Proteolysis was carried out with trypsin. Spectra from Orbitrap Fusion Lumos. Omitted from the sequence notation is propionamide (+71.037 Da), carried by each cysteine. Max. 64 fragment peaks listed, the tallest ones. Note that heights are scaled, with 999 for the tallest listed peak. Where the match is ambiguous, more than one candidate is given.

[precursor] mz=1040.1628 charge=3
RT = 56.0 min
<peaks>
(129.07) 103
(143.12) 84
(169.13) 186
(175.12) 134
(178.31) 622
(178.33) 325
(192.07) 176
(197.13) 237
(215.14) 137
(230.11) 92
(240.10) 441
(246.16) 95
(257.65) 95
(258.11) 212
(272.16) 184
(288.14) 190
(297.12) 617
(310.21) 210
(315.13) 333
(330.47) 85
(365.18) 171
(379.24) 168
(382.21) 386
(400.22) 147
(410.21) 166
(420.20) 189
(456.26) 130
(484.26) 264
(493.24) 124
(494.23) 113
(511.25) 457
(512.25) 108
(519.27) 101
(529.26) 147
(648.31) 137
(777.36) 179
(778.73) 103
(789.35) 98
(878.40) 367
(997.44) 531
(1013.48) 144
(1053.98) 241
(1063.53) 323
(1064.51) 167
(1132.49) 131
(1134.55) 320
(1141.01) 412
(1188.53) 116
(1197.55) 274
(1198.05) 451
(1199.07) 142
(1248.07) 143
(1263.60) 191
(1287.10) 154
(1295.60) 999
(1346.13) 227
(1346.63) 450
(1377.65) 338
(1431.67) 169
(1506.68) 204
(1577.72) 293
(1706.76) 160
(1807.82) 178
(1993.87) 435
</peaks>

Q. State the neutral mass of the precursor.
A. Multiplying (m/z − 1.00728) by 3 gives a neutral mass of 3117.467 Da.

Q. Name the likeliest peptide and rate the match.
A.
1) EQGLTPVLCIGETEAENEAGKTEEVCAR (near certain)

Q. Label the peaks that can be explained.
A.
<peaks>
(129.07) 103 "int(AG)"
(143.12) 84 "n/a"
(169.13) 186 "int(PV-CO)"
(175.12) 134 "y1"
(178.31) 622 "n/a"
(178.33) 325 "n/a"
(192.07) 176 "n/a"
(197.13) 237 "int(PV)"
(215.14) 137 "int(LT)"
(230.11) 92 "a2"
(240.10) 441 "b2-H2O"
(246.16) 95 "y2"
(257.65) 95 "n/a"
(258.11) 212 "b2"
(272.16) 184 "int(GLT)"
(288.14) 190 "int(LC)"
(297.12) 617 "b3-H2O"
(310.21) 210 "int(PVL)"
(315.13) 333 "b3"
(330.47) 85 "n/a"
(365.18) 171 "n/a"
(379.24) 168 "n/a"
(382.21) 386 "n/a"
(400.22) 147 "int(QGLT)"
(410.21) 166 "b4-H2O"
(420.20) 189 "y3"
(456.26) 130 "n/a"
(484.26) 264 "int(PVLC)"
(493.24) 124 "n/a"
(494.23) 113 "n/a"
(511.25) 457 "b5-H2O"
(512.25) 108 "n/a"
(519.27) 101 "y4"
(529.26) 147 "b5"
(648.31) 137 "y5"
(777.36) 179 "y6"
(778.73) 103 "n/a"
(789.35) 98 "n/a"
(878.40) 367 "y7"
(997.44) 531 "y18^2"
(1013.48) 144 "n/a"
(1053.98) 241 "y19^2"
(1063.53) 323 "y9"
(1064.51) 167 "n/a"
(1132.49) 131 "y20-NH3^2"
(1134.55) 320 "y10"
(1141.01) 412 "y20^2"
(1188.53) 116 "y21-H2O^2"
(1197.55) 274 "y21^2"
(1198.05) 451 "y21^2 M+1"
(1199.07) 142 "n/a"
(1248.07) 143 "n/a"
(1263.60) 191 "y11"
(1287.10) 154 "y23-NH3^2"
(1295.60) 999 "y23^2"
(1346.13) 227 "y24^2"
(1346.63) 450 "y24^2 M+1"
(1377.65) 338 "y12"
(1431.67) 169 "n/a"
(1506.68) 204 "y13"
(1577.72) 293 "y14"
(1706.76) 160 "y15"
(1807.82) 178 "y16"
(1993.87) 435 "y18"
</peaks>

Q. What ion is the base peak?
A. m/z 1295.60 is labelled y23^2, which refers to the last 23 residues (PVLCIGETEAENEAGKTEEVCAR), charge 2+.